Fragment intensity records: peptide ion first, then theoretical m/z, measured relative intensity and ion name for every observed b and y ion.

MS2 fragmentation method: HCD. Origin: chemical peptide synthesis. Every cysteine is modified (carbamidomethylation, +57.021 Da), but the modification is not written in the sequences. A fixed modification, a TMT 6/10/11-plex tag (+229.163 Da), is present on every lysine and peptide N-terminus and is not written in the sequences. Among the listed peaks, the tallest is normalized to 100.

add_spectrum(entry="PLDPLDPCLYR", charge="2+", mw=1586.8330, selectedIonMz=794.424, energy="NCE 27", mzs=np.array([175.119, 440.307, 555.334, 708.350, 765.471, 880.498, 1033.514, 1148.541]), intensities=np.array([4, 5, 59, 100, 2, 63, 22, 1]), assignment=["y1", "b2", "b3", "y5", "b5", "b6", "y8", "y9"])

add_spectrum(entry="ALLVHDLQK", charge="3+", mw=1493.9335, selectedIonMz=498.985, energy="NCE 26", mzs=np.array([252.671, 376.276, 382.255, 414.291, 435.256, 439.768, 484.790, 496.311, 504.334, 527.375, 560.340, 617.418, 626.444, 732.445, 763.503, 869.504]), intensities=np.array([1, 21, 32, 3, 33, 100, 3, 39, 42, 17, 17, 33, 48, 39, 3, 3]), assignment=["y2^2", "y1", "b5^2", "b2", "y5^2", "b6^2", "y6^2", "b7^2", "y2", "b3", "b8^2", "y3", "b4", "y4", "b5", "y5"])

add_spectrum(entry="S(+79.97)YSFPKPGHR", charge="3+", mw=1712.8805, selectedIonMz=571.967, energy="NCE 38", mzs=np.array([175.119, 312.178, 397.169, 460.785, 466.252, 534.319, 577.835, 624.825, 659.367, 701.862, 770.392, 920.563]), intensities=np.array([100, 6, 17, 25, 30, 29, 13, 12, 11, 6, 4, 7]), assignment=["y1", "y2", "b1", "y6^2", "y4", "y7^2", "y8^2", "b6^2", "y9^2", "b8^2", "b9^2", "y6"])

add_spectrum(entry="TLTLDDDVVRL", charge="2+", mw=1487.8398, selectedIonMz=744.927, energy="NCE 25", mzs=np.array([288.203, 331.218, 387.271, 444.302, 486.340, 545.350, 601.367, 658.434, 679.380, 716.394, 773.461, 831.421, 888.488, 944.505, 1003.515, 1045.552, 1102.583, 1158.636, 1201.651]), intensities=np.array([8, 29, 6, 23, 100, 16, 59, 9, 48, 73, 66, 7, 44, 5, 54, 13, 11, 10, 7]), assignment=["y2", "b1", "y3", "b2", "y4", "b3", "y5", "b4", "b10^2", "y6", "b5", "y7", "b6", "y8", "b7", "y9", "b8", "y10", "b9"])

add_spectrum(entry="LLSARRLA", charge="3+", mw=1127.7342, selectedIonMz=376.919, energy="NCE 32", mzs=np.array([203.139, 258.174, 293.693, 337.209, 343.254, 359.240, 385.758, 393.751, 456.338, 463.809, 543.370, 673.410, 786.494]), intensities=np.array([7, 3, 6, 4, 100, 18, 18, 18, 39, 7, 12, 2, 1]), assignment=["y2", "y4^2", "y5^2", "y6^2", "b1", "y3", "b5^2", "y7^2", "b2", "b6^2", "b3", "y6", "y7"])

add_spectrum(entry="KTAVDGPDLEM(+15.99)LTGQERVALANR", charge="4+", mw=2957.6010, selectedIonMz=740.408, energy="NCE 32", mzs=np.array([175.119, 380.260, 400.248, 429.794, 487.308, 515.818, 621.858, 678.400, 742.922, 993.507]), intensities=np.array([8, 15, 8, 15, 100, 15, 31, 15, 15, 23]), assignment=["y1", "b3^2", "y7^2", "b4^2", "b5^2", "b6^2", "b8^2", "b9^2", "b10^2", "y18^2"])

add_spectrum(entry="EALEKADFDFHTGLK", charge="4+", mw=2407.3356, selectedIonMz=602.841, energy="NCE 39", mzs=np.array([359.213, 376.276, 392.748, 430.250, 466.282, 489.360, 515.321, 543.334, 546.381, 550.839, 587.979, 597.329, 608.353, 621.661, 640.668, 647.429, 672.377, 678.363, 681.887, 739.401, 784.488, 812.935]), intensities=np.array([6, 23, 7, 5, 3, 9, 8, 4, 38, 5, 1, 1, 35, 2, 1, 43, 4, 1, 4, 100, 2, 15]), assignment=["b1", "y1", "y5^2", "b2", "y6^2", "y2", "b5^2", "b3", "y3", "b6^2", "b11^3", "y8^2", "b7^2", "b12^3", "b13^3", "y4", "b4", "b14^3", "b8^2", "b9^2", "y5", "b10^2"])

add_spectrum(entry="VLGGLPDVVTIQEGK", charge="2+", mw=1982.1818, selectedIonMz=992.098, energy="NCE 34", mzs=np.array([329.239, 376.276, 433.297, 442.323, 499.344, 556.366, 562.340, 657.877, 669.450, 690.398, 803.482, 827.982, 881.529, 904.530, 980.598, 1003.599, 1079.666, 1102.667, 1180.714, 1217.694, 1293.798, 1314.747, 1421.857, 1427.831, 1484.852, 1541.874, 1550.899, 1654.958]), intensities=np.array([55, 11, 37, 35, 15, 49, 21, 3, 100, 35, 14, 2, 32, 33, 17, 18, 18, 22, 7, 3, 7, 74, 3, 3, 5, 14, 4, 9]), assignment=["b1", "y1", "y2", "b2", "b3", "b4", "y3", "y10^2", "b5", "y4", "y5", "y14^2", "b7", "y6", "b8", "y7", "b9", "y8", "b10", "y9", "b11", "y10", "b12", "y11", "y12", "y13", "b13", "y14"])

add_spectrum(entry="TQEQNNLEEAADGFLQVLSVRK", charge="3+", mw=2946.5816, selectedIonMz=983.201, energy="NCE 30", mzs=np.array([266.692, 316.226, 331.218, 359.742, 376.276, 416.284, 459.276, 465.819, 529.848, 532.377, 586.390, 588.319, 631.445, 659.924, 688.435, 716.378, 718.477, 745.948, 781.467, 816.985, 830.421, 831.561, 881.507, 930.630, 944.464, 946.028, 1002.570, 1057.548, 1058.688, 1059.591, 1116.613, 1171.772, 1180.642, 1186.590, 1245.163, 1286.664, 1309.193, 1315.633, 1318.841, 1375.862, 1386.670, 1457.707, 1490.889, 1561.926, 1572.734, 1629.755, 1632.964, 1762.006]), intensities=np.array([1, 1, 8, 3, 12, 2, 7, 3, 5, 4, 7, 14, 2, 4, 100, 11, 10, 7, 6, 14, 9, 11, 12, 8, 14, 8, 7, 15, 11, 7, 7, 9, 9, 14, 5, 5, 5, 12, 2, 10, 9, 4, 5, 4, 25, 2, 2, 1]), assignment=["y2^2", "y3^2", "b1", "y4^2", "y1", "y5^2", "b2", "y6^2", "y7^2", "y2", "y8^2", "b3", "y3", "y9^2", "y10^2", "b4", "y4", "y11^2", "y12^2", "y13^2", "b5", "y5", "y14^2", "y6", "b6", "y15^2", "y16^2", "b7", "y7", "y17^2", "y18^2", "y8", "y19^2", "b8", "y20^2", "b21^2", "y21^2", "b9", "y9", "y10", "b10", "b11", "y11", "y12", "b12", "b13", "y13", "y14"])

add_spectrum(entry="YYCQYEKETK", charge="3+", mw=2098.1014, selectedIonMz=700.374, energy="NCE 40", mzs=np.array([376.276, 393.234, 477.323, 482.316, 546.837, 556.297, 606.366, 628.369, 692.398, 716.328, 747.379, 772.413, 811.900, 844.386, 853.945, 1007.449, 1092.667, 1136.492, 1255.730]), intensities=np.array([58, 100, 54, 23, 12, 37, 43, 12, 5, 29, 4, 18, 8, 31, 14, 12, 5, 18, 4]), assignment=["y1", "b1", "y2", "y4^2", "y5^2", "b2", "y3", "y6^2", "y7^2", "b3", "b7^2", "y8^2", "b8^2", "b4", "y9^2", "b5", "y5", "b6", "y6"])

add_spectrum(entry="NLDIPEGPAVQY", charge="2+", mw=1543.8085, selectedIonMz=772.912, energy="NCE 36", mzs=np.array([182.081, 310.140, 344.213, 409.208, 457.297, 572.324, 577.298, 685.408, 782.461, 860.415, 911.504, 968.525, 1065.578, 1136.615, 1235.683]), intensities=np.array([7, 5, 6, 1, 5, 100, 1, 90, 3, 2, 18, 46, 2, 11, 2]), assignment=["y1", "y2", "b1", "y3", "b2", "b3", "y5", "b4", "b5", "y8", "b6", "b7", "b8", "b9", "b10"])